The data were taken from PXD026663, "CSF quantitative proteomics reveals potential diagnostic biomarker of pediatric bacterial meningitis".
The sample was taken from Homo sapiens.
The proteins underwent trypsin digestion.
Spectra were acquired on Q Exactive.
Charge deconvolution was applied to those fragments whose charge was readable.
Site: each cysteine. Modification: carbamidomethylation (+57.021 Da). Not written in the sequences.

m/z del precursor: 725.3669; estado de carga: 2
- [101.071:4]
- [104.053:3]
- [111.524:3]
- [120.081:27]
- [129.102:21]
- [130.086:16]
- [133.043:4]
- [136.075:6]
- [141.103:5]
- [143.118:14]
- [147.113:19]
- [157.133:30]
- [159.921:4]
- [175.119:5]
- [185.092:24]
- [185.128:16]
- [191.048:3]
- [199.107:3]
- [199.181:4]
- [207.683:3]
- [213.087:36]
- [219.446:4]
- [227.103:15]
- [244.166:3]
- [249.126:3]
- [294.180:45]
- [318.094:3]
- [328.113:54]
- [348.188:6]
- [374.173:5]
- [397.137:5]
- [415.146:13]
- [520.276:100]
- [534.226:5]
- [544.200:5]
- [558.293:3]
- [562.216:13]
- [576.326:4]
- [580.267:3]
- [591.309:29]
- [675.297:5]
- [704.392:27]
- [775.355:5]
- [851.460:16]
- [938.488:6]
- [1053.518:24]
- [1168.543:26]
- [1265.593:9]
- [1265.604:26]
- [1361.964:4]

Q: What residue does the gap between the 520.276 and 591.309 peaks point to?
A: Between the peaks lies a gap of 71.033, matching alanine (A), for which the residue mass is 71.037.

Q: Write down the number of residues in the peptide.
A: 13 residues in total.

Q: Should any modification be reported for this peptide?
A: No, there is none to report.

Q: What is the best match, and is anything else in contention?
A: LAPDDSFLAPEFK (firm)

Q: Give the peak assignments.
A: 147.113 (y1+); 294.180 (y2+); 520.276 (y4+); 591.309 (y5+); 704.392 (y6+); 851.460 (y7+); 938.488 (y8+); 1053.518 (y9+); 1168.543 (y10+); 1265.604 (y11+); 185.128 (b2+); 129.102 (y1-H2O+); 130.086 (y1-NH3+); 157.133 (a2+); 185.092 (internal PD-CO); 199.107 (internal PE-CO); 213.087 (internal PD); 227.103 (internal PE); 328.113 (internal PDD); 348.188 (internal SFL); 415.146 (internal PDDS); 675.297 (internal PDDSFL); 120.081 (imm F)